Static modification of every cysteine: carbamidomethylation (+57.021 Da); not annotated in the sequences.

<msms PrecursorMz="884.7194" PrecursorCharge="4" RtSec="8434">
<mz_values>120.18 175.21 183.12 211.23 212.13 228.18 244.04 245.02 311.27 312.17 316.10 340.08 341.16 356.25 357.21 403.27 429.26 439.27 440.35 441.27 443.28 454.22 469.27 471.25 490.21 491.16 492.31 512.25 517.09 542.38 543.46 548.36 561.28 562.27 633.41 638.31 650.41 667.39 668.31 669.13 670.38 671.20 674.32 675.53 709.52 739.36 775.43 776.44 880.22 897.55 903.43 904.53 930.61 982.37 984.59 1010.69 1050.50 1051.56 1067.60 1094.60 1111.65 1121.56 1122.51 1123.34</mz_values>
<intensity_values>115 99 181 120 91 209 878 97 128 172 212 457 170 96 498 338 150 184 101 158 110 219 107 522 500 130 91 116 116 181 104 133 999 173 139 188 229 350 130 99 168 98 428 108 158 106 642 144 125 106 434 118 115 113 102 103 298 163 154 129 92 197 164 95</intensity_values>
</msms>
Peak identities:
  120.18 imm F
  175.21 y1
  244.04 b2
  357.21 b3
  403.27 y4
  454.22 b4-NH3
  471.25 b4
  490.21 y5
  491.16 y5 M+1
  561.28 y6
  562.27 y6 M+1
  667.39 b6
  668.31 b6 M+1
  674.32 y7
  775.43 y8
  776.44 y8 M+1
  903.43 y9
  904.53 y9 M+1
  930.61 y18++
  982.37 b9
  1050.50 y10
  1051.56 y10 M+1
  1067.60 a10
  1121.56 y11
  1122.51 y11 M+1
Best candidate: DQLNPVPAM[Oxidation]LLGALNLTPIEVAQAFQTIASGGNR [fairly high, 90%]
Chemical formula: C155H255N43O49S
Monoisotopic mass: 3534.8505 Da
Precursor error: -0.6 ppm
Precursor neutral mass: 3534.848 Da

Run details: Sample details: organism: Salmonella enterica serovar Typhimurium; material: cells; medium: M9CA medium with glucose. Protease: trypsin. Mass spectrometer: Orbitrap Fusion Lumos. Expect fragment mass errors of up to 0.5 m/z.